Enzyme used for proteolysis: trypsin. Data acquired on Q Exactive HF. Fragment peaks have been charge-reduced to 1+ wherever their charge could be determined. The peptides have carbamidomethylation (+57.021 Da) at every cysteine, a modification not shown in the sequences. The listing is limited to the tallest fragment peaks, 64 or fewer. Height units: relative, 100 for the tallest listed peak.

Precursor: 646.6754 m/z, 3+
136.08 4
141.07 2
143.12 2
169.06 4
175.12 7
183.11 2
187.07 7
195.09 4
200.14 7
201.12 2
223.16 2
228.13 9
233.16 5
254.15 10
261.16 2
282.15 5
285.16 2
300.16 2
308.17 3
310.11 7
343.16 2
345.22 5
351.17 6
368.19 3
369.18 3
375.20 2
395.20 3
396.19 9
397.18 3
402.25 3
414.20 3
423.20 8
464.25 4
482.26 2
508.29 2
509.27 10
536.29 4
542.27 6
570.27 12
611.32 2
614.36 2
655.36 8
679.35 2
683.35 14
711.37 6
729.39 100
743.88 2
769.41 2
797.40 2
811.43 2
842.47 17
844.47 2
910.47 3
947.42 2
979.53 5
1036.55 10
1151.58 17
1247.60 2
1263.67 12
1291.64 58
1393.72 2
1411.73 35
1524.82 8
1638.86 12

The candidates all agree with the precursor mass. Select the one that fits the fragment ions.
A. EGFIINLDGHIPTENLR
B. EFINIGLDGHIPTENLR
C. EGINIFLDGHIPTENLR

The peptide is EGINIFLDGHIPTENLR (C). The matched b and y ions number 8 for A, 7 for B and 13 for C.

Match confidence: 99%
Explained peaks: [(169.06, "b2-H2O"), (175.12, "y1"), (187.07, "b2"), (195.09, "GH internal"), (200.14, "IN-CO internal"), (228.13, "IN internal"), (233.16, "IF-CO internal"), (261.16, "IF internal"), (282.15, "b3-H2O"), (285.16, "GIN internal"), (300.16, "b3"), (308.17, "GHI internal"), (310.11, "DGH internal"), (375.20, "NIF internal"), (396.19, "b4-H2O"), (397.18, "b4-NH3"), (402.25, "y3"), (414.20, "b4"), (423.20, "LDGH internal"), (509.27, "b5-H2O"), (729.39, "y6"), (811.43, "y14-NH3²⁺"), (842.47, "y7"), (979.53, "y8"), (1036.55, "y9"), (1151.58, "y10"), (1393.72, "y12-H2O"), (1411.73, "y12"), (1524.82, "y13"), (1638.86, "y14")]